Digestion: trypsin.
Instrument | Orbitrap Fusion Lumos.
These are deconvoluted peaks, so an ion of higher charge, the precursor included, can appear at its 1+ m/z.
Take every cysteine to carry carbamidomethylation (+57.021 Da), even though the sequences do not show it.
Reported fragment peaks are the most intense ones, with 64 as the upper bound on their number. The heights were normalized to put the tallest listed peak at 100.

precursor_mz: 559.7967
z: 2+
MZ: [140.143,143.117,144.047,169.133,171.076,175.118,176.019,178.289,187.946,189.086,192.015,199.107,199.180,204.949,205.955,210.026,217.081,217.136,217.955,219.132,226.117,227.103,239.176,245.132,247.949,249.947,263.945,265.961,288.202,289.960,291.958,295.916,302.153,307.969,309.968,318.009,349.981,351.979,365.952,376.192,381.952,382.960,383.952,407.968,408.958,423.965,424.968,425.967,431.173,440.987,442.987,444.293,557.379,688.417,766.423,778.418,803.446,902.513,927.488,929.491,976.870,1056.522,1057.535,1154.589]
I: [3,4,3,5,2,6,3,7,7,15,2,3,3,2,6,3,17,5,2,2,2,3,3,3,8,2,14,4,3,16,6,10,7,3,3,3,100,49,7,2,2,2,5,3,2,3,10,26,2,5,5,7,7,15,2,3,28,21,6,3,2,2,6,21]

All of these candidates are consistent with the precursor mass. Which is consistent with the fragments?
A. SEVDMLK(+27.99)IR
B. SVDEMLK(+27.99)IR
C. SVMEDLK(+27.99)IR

Chosen: A (SEVDMLK(+27.99)IR). The counts of b and y ions that match are 9 for A, 6 for B and 4 for C.

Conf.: fairly confident
Annotation:
175.118  y1
189.086  a2
217.081  b2
288.202  y2
431.173  b4
444.293  y3
557.379  y4
688.417  y5
803.446  y6
902.513  y7